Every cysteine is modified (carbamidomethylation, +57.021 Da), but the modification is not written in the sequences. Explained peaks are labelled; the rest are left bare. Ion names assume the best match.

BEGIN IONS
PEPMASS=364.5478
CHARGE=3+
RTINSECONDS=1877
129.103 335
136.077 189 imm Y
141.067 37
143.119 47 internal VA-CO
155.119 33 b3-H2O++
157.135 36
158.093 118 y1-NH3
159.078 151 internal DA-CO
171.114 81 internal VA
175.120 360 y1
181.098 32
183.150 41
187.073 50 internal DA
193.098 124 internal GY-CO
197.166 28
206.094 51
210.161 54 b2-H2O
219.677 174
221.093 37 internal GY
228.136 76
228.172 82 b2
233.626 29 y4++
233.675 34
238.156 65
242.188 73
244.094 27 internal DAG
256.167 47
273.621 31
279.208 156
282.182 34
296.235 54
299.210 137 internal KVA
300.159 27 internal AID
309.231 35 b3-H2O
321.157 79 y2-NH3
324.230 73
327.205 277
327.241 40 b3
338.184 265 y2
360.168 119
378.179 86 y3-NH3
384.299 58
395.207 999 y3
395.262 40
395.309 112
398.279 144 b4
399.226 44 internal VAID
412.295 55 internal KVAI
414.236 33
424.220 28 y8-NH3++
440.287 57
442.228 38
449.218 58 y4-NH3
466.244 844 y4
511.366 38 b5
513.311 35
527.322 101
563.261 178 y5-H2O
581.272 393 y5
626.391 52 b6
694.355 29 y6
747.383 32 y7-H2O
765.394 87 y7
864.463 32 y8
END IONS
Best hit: VKVAIDAGYR 0.98
Calculated monoisotopic mass: 1090.6135 Da; Mass error: +7.4 ppm; Explained intensity: 69%; Bonds covered: 8 of 9; Protein's organism: Homo sapiens; Precursor neutral mass: 1090.622 Da

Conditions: The sample material stems from Homo sapiens. Fragmentation method: HCD.